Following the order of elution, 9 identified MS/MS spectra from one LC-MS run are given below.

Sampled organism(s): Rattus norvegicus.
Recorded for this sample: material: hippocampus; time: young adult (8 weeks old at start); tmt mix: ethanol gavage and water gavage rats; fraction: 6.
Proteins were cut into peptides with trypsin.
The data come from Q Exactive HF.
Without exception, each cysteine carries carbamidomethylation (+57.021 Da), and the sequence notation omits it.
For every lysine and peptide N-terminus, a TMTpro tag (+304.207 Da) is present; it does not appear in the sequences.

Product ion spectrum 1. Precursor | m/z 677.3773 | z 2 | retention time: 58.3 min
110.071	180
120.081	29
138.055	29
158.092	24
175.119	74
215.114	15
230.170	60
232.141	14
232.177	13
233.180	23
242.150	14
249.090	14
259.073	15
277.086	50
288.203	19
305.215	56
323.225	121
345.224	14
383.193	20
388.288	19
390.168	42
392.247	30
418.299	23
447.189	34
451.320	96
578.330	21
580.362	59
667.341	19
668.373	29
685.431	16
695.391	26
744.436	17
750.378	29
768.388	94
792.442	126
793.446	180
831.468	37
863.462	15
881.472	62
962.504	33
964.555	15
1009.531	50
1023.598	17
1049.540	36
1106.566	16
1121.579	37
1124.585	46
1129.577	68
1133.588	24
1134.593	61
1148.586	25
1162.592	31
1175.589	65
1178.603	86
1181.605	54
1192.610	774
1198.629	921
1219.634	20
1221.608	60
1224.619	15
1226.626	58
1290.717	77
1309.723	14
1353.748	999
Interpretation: SMSGTIQLGR
Confidence: 0.90
Precursor mass error: -0.5 ppm; Neutral mass: 1352.740 Da
Interpreted peaks:
110.071	180	none
120.081	29	none
138.055	29	none
158.092	24	y1-NH3
175.119	74	y1
215.114	15	y2-NH3
230.170	60	none
232.141	14	y2
232.177	13	none
233.180	23	none
242.150	14	none
249.090	14	none
259.073	15	none
277.086	50	none
288.203	19	none
305.215	56	intact tag
323.225	121	none
345.224	14	y3
383.193	20	none
388.288	19	none
390.168	42	none
392.247	30	b1
418.299	23	none
447.189	34	none
451.320	96	none
578.330	21	none
580.362	59	none
667.341	19	b4
668.373	29	precursor-H2O^2
685.431	16	none
695.391	26	none
744.436	17	y7
750.378	29	b5-H2O
768.388	94	b5
792.442	126	none
793.446	180	none
831.468	37	y8
863.462	15	b6-H2O
881.472	62	b6
962.504	33	y9
964.555	15	none
1009.531	50	b7
1023.598	17	none
1049.540	36	none
1106.566	16	none
1121.579	37	none
1124.585	46	none
1129.577	68	none
1133.588	24	none
1134.593	61	none
1148.586	25	none
1162.592	31	none
1175.589	65	none
1178.603	86	none
1181.605	54	none
1192.610	774	none
1198.629	921	none
1219.634	20	none
1221.608	60	none
1224.619	15	none
1226.626	58	none
1290.717	77	none
1309.723	14	none
1353.748	999	precursor

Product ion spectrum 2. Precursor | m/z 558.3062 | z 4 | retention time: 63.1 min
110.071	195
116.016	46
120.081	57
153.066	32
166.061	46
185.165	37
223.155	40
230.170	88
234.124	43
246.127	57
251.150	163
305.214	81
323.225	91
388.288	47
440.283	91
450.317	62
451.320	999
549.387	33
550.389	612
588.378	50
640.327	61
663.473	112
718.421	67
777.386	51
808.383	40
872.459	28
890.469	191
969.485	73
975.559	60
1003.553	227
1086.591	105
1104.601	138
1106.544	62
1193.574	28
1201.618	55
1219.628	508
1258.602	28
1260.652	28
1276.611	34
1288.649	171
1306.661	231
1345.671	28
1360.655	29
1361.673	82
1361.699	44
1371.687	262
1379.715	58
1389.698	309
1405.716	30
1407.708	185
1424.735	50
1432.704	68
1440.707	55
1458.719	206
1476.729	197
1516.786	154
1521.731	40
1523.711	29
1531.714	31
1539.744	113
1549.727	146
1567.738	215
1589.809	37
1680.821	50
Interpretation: LHYGDLTDSTCLVK
Confidence: 0.99
Precursor mass error: -0.2 ppm; Taxon: Rattus norvegicus; Neutral mass: 2229.196 Da
Interpreted peaks:
110.071	195	immonium H
116.016	46	none
120.081	57	none
153.066	32	none
166.061	46	none
185.165	37	none
223.155	40	none
230.170	88	none
234.124	43	none
246.127	57	none
251.150	163	none
305.214	81	intact tag
323.225	91	none
388.288	47	none
440.283	91	none
450.317	62	none
451.320	999	y1
549.387	33	none
550.389	612	y2
588.378	50	none
640.327	61	none
663.473	112	y3
718.421	67	b3
777.386	51	none
808.383	40	none
872.459	28	b5-H2O
890.469	191	b5
969.485	73	none
975.559	60	a6
1003.553	227	b6
1086.591	105	b7-H2O
1104.601	138	b7
1106.544	62	none
1193.574	28	none
1201.618	55	b8-H2O
1219.628	508	b8
1258.602	28	none
1260.652	28	none
1276.611	34	none
1288.649	171	b9-H2O
1306.661	231	b9
1345.671	28	none
1360.655	29	none
1361.673	82	none
1361.699	44	none
1371.687	262	none
1379.715	58	a10
1389.698	309	b10-H2O
1405.716	30	none
1407.708	185	b10
1424.735	50	none
1432.704	68	none
1440.707	55	none
1458.719	206	none
1476.729	197	none
1516.786	154	none
1521.731	40	none
1523.711	29	none
1531.714	31	none
1539.744	113	a11
1549.727	146	b11-H2O
1567.738	215	b11
1589.809	37	none
1680.821	50	b12

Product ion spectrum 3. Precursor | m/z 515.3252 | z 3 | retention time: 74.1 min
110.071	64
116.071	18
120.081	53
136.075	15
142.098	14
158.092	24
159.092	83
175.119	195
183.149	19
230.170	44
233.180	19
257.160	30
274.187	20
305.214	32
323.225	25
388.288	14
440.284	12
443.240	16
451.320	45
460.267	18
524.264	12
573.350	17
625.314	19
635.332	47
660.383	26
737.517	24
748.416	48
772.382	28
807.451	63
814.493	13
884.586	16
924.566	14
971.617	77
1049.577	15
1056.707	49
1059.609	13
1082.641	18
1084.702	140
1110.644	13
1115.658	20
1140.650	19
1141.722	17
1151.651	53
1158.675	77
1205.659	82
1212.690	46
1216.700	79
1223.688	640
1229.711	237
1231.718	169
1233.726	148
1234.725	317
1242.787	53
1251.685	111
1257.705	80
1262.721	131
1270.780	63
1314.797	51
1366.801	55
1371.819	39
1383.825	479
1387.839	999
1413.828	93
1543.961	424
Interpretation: KFSLWVR
Confidence: 0.90
Precursor mass error: +0.4 ppm; Taxon: Rattus norvegicus; Neutral mass: 1542.954 Da
Interpreted peaks:
110.071	64	none
116.071	18	none
120.081	53	immonium F
136.075	15	none
142.098	14	none
158.092	24	y1-NH3
159.092	83	immonium W
175.119	195	y1
183.149	19	none
230.170	44	none
233.180	19	none
257.160	30	y2-NH3
274.187	20	y2
305.214	32	intact tag
323.225	25	none
388.288	14	none
440.284	12	none
443.240	16	y3-NH3
451.320	45	none
460.267	18	y3
524.264	12	none
573.350	17	y4
625.314	19	none
635.332	47	none
660.383	26	y5
737.517	24	b1
748.416	48	none
772.382	28	none
807.451	63	y6
814.493	13	none
884.586	16	b2
924.566	14	none
971.617	77	b3
1049.577	15	none
1056.707	49	a4
1059.609	13	none
1082.641	18	none
1084.702	140	b4
1110.644	13	none
1115.658	20	none
1140.650	19	none
1141.722	17	none
1151.651	53	none
1158.675	77	none
1205.659	82	none
1212.690	46	none
1216.700	79	none
1223.688	640	none
1229.711	237	none
1231.718	169	none
1233.726	148	none
1234.725	317	none
1242.787	53	a5
1251.685	111	none
1257.705	80	none
1262.721	131	none
1270.780	63	b5
1314.797	51	none
1366.801	55	none
1371.819	39	none
1383.825	479	none
1387.839	999	none
1413.828	93	none
1543.961	424	precursor

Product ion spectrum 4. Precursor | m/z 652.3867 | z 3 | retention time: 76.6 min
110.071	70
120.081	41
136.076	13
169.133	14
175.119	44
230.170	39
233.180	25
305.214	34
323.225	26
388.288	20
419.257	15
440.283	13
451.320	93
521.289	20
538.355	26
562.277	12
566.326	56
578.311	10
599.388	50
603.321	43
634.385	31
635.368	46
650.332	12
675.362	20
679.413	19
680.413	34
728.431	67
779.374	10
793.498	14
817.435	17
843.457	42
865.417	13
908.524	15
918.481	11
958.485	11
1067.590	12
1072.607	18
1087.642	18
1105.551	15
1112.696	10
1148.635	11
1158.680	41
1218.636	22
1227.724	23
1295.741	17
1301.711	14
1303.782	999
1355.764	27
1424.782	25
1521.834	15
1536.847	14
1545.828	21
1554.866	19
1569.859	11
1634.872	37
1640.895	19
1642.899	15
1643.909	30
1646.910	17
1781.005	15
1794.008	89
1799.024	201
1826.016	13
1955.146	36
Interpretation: KLFDDEPTIIR
Confidence: 0.90
Precursor mass error: -0.1 ppm; Taxon: Rattus norvegicus; Neutral mass: 1954.138 Da
Interpreted peaks:
110.071	70	none
120.081	41	immonium F
136.076	13	none
169.133	14	none
175.119	44	y1
230.170	39	none
233.180	25	none
305.214	34	intact tag
323.225	26	none
388.288	20	none
419.257	15	none
440.283	13	none
451.320	93	none
521.289	20	none
538.355	26	none
562.277	12	none
566.326	56	none
578.311	10	none
599.388	50	y5
603.321	43	none
634.385	31	none
635.368	46	none
650.332	12	none
675.362	20	none
679.413	19	none
680.413	34	none
728.431	67	y6
779.374	10	none
793.498	14	none
817.435	17	none
843.457	42	y7
865.417	13	none
908.524	15	none
918.481	11	none
958.485	11	y8
1067.590	12	none
1072.607	18	none
1087.642	18	none
1105.551	15	y9
1112.696	10	b4
1148.635	11	none
1158.680	41	none
1218.636	22	y10
1227.724	23	b5
1295.741	17	none
1301.711	14	none
1303.782	999	none
1355.764	27	none
1424.782	25	none
1521.834	15	none
1536.847	14	b8-H2O
1545.828	21	none
1554.866	19	b8
1569.859	11	none
1634.872	37	none
1640.895	19	none
1642.899	15	none
1643.909	30	none
1646.910	17	none
1781.005	15	none
1794.008	89	none
1799.024	201	none
1826.016	13	none
1955.146	36	precursor

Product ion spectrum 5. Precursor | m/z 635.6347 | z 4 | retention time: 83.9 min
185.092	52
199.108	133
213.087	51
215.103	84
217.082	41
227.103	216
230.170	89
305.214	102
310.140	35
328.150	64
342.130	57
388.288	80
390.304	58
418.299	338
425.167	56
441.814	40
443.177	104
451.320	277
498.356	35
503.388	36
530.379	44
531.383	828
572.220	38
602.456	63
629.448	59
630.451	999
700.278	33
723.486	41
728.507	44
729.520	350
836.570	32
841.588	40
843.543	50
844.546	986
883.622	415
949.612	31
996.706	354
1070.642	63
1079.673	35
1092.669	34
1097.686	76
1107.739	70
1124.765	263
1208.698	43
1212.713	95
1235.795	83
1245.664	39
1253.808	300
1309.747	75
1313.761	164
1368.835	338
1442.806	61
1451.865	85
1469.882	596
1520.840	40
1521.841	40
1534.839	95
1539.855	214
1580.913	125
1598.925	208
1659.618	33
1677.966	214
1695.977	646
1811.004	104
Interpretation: LLVVDPETDEQLKK
Confidence: 0.99
Precursor mass error: +0.3 ppm; Taxon: Rattus norvegicus; Neutral mass: 2538.510 Da
Interpreted peaks:
185.092	52	internal DP-CO
199.108	133	internal PE-CO
213.087	51	internal DP
215.103	84	internal VD
217.082	41	internal TD
227.103	216	internal PE
230.170	89	none
305.214	102	intact tag
310.140	35	internal PET-H2O
328.150	64	internal PET
342.130	57	internal DPE
388.288	80	none
390.304	58	a1
418.299	338	b1
425.167	56	none
441.814	40	none
443.177	104	internal DPET
451.320	277	y1
498.356	35	none
503.388	36	a2
530.379	44	none
531.383	828	b2
572.220	38	internal PETDE
602.456	63	a3
629.448	59	none
630.451	999	b3
700.278	33	internal PETDEQ
723.486	41	none
728.507	44	none
729.520	350	b4
836.570	32	none
841.588	40	none
843.543	50	none
844.546	986	b5
883.622	415	y2
949.612	31	none
996.706	354	y3
1070.642	63	b7
1079.673	35	none
1092.669	34	none
1097.686	76	none
1107.739	70	y4-NH3
1124.765	263	y4
1208.698	43	none
1212.713	95	none
1235.795	83	y5-H2O
1245.664	39	none
1253.808	300	y5
1309.747	75	none
1313.761	164	none
1368.835	338	y6
1442.806	61	none
1451.865	85	y7-H2O
1469.882	596	y7
1520.840	40	none
1521.841	40	none
1534.839	95	none
1539.855	214	none
1580.913	125	y8-H2O
1598.925	208	y8
1659.618	33	none
1677.966	214	y9-H2O
1695.977	646	y9
1811.004	104	y10

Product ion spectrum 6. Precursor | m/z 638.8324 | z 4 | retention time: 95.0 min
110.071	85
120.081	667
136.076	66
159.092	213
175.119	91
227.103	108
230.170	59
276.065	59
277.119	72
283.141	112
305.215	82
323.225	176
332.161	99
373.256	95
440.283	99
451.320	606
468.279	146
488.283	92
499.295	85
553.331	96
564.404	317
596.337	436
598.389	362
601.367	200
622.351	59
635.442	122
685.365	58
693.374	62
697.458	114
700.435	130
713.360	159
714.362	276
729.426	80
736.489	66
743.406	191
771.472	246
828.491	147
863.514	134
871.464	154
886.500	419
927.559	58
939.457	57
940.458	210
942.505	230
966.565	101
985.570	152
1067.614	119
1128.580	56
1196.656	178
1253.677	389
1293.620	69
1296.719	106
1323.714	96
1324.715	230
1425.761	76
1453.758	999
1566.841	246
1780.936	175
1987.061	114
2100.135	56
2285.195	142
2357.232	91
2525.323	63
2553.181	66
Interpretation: YQFQAWGECDLNTALK
Confidence: 0.99
Precursor mass error: -0.8 ppm; Taxon: Rattus norvegicus; Neutral mass: 2551.300 Da
Interpreted peaks:
110.071	85	none
120.081	667	immonium F
136.076	66	immonium Y
159.092	213	immonium W
175.119	91	none
227.103	108	none
230.170	59	none
276.065	59	none
277.119	72	none
283.141	112	none
305.215	82	intact tag
323.225	176	none
332.161	99	none
373.256	95	none
440.283	99	a1
451.320	606	y1
468.279	146	b1
488.283	92	none
499.295	85	none
553.331	96	none
564.404	317	y2
596.337	436	b2
598.389	362	none
601.367	200	none
622.351	59	none
635.442	122	y3
685.365	58	none
693.374	62	none
697.458	114	none
700.435	130	none
713.360	159	none
714.362	276	none
729.426	80	none
736.489	66	y4
743.406	191	b3
771.472	246	none
828.491	147	none
863.514	134	none
871.464	154	b4
886.500	419	none
927.559	58	none
939.457	57	none
940.458	210	none
942.505	230	b5
966.565	101	none
985.570	152	none
1067.614	119	none
1128.580	56	b6
1196.656	178	none
1253.677	389	none
1293.620	69	none
1296.719	106	none
1323.714	96	none
1324.715	230	none
1425.761	76	none
1453.758	999	none
1566.841	246	none
1780.936	175	none
1987.061	114	none
2100.135	56	none
2285.195	142	none
2357.232	91	none
2525.323	63	none
2553.181	66	none

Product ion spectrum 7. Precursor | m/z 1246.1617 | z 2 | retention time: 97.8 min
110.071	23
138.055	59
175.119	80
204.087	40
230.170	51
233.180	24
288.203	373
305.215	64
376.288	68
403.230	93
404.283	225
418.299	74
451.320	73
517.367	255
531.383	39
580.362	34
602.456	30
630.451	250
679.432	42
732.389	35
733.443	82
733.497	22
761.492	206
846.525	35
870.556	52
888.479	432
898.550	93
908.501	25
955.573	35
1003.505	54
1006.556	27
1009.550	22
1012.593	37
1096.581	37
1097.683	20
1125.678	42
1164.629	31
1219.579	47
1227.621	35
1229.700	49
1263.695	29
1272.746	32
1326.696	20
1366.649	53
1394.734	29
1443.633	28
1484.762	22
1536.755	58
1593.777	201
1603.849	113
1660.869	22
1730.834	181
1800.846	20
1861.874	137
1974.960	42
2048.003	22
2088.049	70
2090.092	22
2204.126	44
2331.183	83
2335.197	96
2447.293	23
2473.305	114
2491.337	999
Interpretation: VLIMHGGLFSEDGVTLDDIR
Confidence: 0.99
Precursor mass error: -1.0 ppm; Neutral mass: 2490.309 Da
Interpreted peaks:
110.071	23	immonium H
138.055	59	none
175.119	80	y1
204.087	40	none
230.170	51	none
233.180	24	none
288.203	373	y2
305.215	64	intact tag
376.288	68	a1
403.230	93	y3
404.283	225	b1
418.299	74	none
451.320	73	none
517.367	255	b2
531.383	39	none
580.362	34	none
602.456	30	a3
630.451	250	b3
679.432	42	none
732.389	35	y6
733.443	82	none
733.497	22	a4
761.492	206	b4
846.525	35	none
870.556	52	a5
888.479	432	y8
898.550	93	b5
908.501	25	none
955.573	35	b6
1003.505	54	y9
1006.556	27	none
1009.550	22	none
1012.593	37	b7
1096.581	37	none
1097.683	20	a8
1125.678	42	b8
1164.629	31	none
1219.579	47	y11
1227.621	35	none
1229.700	49	none
1263.695	29	none
1272.746	32	b9
1326.696	20	none
1366.649	53	y12
1394.734	29	none
1443.633	28	none
1484.762	22	none
1536.755	58	y14
1593.777	201	y15
1603.849	113	b12
1660.869	22	b13
1730.834	181	y16
1800.846	20	none
1861.874	137	y17
1974.960	42	y18
2048.003	22	none
2088.049	70	y19
2090.092	22	none
2204.126	44	b18
2331.183	83	none
2335.197	96	none
2447.293	23	none
2473.305	114	none
2491.337	999	none

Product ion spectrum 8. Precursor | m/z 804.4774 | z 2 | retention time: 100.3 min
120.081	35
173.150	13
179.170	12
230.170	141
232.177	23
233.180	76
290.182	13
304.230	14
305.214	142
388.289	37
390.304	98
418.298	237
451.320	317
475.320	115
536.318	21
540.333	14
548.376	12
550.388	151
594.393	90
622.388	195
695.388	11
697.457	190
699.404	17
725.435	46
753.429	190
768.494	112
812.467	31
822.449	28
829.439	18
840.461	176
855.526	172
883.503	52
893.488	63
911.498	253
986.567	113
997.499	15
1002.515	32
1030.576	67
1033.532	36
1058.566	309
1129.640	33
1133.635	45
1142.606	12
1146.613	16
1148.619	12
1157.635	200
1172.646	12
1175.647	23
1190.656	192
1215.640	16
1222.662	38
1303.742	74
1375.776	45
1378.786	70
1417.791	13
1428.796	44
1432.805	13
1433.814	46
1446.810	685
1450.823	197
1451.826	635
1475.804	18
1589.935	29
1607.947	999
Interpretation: LGFMSAFVK
Confidence: 0.99
Precursor mass error: +0.0 ppm; Taxon: Rattus norvegicus; Neutral mass: 1606.940 Da
Interpreted peaks:
120.081	35	immonium F
173.150	13	none
179.170	12	none
230.170	141	none
232.177	23	none
233.180	76	none
290.182	13	none
304.230	14	none
305.214	142	intact tag
388.289	37	none
390.304	98	a1
418.298	237	b1
451.320	317	y1
475.320	115	b2
536.318	21	none
540.333	14	none
548.376	12	none
550.388	151	y2
594.393	90	a3
622.388	195	b3
695.388	11	none
697.457	190	y3
699.404	17	none
725.435	46	a4
753.429	190	b4
768.494	112	y4
812.467	31	a5
822.449	28	b5-H2O
829.439	18	none
840.461	176	b5
855.526	172	y5
883.503	52	a6
893.488	63	b6-H2O
911.498	253	b6
986.567	113	y6
997.499	15	none
1002.515	32	none
1030.576	67	a7
1033.532	36	none
1058.566	309	b7
1129.640	33	a8
1133.635	45	y7
1142.606	12	none
1146.613	16	none
1148.619	12	none
1157.635	200	b8
1172.646	12	y8-H2O
1175.647	23	none
1190.656	192	y8
1215.640	16	none
1222.662	38	none
1303.742	74	none
1375.776	45	none
1378.786	70	none
1417.791	13	none
1428.796	44	none
1432.805	13	none
1433.814	46	none
1446.810	685	none
1450.823	197	none
1451.826	635	none
1475.804	18	none
1589.935	29	none
1607.947	999	precursor

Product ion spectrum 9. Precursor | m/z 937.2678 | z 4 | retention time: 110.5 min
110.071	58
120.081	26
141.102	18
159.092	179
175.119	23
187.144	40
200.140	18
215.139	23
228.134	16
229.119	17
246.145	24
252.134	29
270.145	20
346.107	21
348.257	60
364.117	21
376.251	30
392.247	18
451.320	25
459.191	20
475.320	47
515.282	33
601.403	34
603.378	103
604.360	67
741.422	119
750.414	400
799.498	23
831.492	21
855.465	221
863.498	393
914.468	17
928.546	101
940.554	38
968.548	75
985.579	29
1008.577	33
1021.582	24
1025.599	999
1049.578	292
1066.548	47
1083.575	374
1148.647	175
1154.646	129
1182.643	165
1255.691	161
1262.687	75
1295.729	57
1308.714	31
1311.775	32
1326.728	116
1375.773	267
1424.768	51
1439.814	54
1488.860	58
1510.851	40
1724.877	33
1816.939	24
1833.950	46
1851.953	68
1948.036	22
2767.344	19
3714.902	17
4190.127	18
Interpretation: AVQM(+15.99)LWVNLIM(+15.99)DTLASLALATEPPTESLLLR
Confidence: 0.99
Precursor mass error: +1.3 ppm; Taxon: Rattus norvegicus; Neutral mass: 3745.042 Da
Interpreted peaks:
110.071	58	none
120.081	26	none
141.102	18	none
159.092	179	immonium W
175.119	23	y1
187.144	40	internal TL-CO
200.140	18	internal VQ-CO
215.139	23	internal TL
228.134	16	internal VQ
229.119	17	none
246.145	24	none
252.134	29	none
270.145	20	none
346.107	21	internal M(+15.99)DT-H2O
348.257	60	a1
364.117	21	internal M(+15.99)DT
376.251	30	b1
392.247	18	none
451.320	25	none
459.191	20	none
475.320	47	b2
515.282	33	none
601.403	34	y5
603.378	103	b3
604.360	67	none
741.422	119	none
750.414	400	b4
799.498	23	b5-CH4SO
831.492	21	y7
855.465	221	none
863.498	393	b5
914.468	17	none
928.546	101	y8
940.554	38	none
968.548	75	none
985.579	29	b6-CH4SO
1008.577	33	y9-NH3
1021.582	24	a6
1025.599	999	y9
1049.578	292	b6
1066.548	47	none
1083.575	374	none
1148.647	175	b7
1154.646	129	y10
1182.643	165	none
1255.691	161	y11
1262.687	75	b8
1295.729	57	none
1308.714	31	y12-H2O
1311.775	32	b9-CH4SO
1326.728	116	y12
1375.773	267	b9
1424.768	51	none
1439.814	54	y13
1488.860	58	b10
1510.851	40	y14
1724.877	33	none
1816.939	24	none
1833.950	46	b13-H2O
1851.953	68	b13
1948.036	22	b14-NH3
2767.344	19	none
3714.902	17	none
4190.127	18	none